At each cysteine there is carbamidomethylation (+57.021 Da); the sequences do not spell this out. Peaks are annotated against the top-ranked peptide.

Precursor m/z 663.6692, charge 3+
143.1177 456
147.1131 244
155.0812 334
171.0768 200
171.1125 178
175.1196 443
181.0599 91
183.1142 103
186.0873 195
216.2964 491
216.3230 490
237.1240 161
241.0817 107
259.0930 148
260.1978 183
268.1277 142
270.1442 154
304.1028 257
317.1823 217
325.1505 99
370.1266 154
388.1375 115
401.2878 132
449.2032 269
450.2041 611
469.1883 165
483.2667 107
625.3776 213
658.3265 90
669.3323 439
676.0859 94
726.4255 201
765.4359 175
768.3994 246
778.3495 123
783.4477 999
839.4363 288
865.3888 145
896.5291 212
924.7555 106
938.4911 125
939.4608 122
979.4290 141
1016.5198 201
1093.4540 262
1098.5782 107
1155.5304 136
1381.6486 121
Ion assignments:
ion	m/z
y1	175.1196
y3	401.2878
y5	625.3776
y6	726.4255
y7-H2O	765.4359
b7	778.3495
y7	783.4477
b8	865.3888
y8	896.5291
b9	979.4290
b10	1093.4540
Proposed sequence: AGSRYENSNNLGTSHLLR (very high)
Modifications: none; Mass error: +1.7 ppm; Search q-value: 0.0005; Neutral mass: 1987.986 Da

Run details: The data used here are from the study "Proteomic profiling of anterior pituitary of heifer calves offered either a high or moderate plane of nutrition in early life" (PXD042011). Organism of origin: Bos taurus. The sample: material: anterior pituitary; time: 21 weeks of age. The protease here was trypsin. Which instrument and fragmentation? Q Exactive HF and HCD.